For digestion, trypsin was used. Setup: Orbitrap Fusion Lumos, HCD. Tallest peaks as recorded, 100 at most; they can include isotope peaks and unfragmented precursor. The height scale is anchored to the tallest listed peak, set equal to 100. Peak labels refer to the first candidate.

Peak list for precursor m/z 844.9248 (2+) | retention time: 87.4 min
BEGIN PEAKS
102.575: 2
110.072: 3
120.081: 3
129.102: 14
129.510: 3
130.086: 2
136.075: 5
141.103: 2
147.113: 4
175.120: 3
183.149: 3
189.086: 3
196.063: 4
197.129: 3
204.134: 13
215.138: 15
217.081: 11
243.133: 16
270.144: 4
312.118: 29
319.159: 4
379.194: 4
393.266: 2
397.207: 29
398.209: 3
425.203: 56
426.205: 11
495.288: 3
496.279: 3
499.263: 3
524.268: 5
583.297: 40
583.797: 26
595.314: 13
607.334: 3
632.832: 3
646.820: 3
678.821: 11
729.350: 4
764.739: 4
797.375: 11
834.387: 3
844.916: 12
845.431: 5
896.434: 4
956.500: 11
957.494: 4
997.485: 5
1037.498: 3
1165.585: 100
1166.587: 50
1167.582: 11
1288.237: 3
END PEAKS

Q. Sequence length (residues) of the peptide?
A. 15 residues in total.

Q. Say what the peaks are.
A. 147.113 (y1+), 595.314 (y4+), 797.375 (y6+), 896.434 (y7+), 997.485 (y8+), 1165.585 (y10+), 583.297 (y10++), 632.832 (y11++), 312.118 (b3+), 425.203 (b4+), 524.268 (b5+), 129.102 (y1-H2O+), 130.086 (y1-NH3+), 397.207 (a4+), 496.279 (a5+), 197.129 (VP internal), 215.138 (EL-CO internal), 243.133 (EL internal), 270.144 (PAT internal), 136.075 (Y immonium), 398.209 (a4+ M+1), 426.205 (b4+ M+1), 583.797 (y10++ M+1), 1166.587 (y10+ M+1), 1167.582 (y10+ M+2)

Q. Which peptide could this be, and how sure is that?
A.
1) [-17.0265]-QAELVPATVSDYREK (high)

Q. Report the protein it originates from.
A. Small subunit processome component 20 homolog (Utp20, Q5XG71), residues 681 to 695.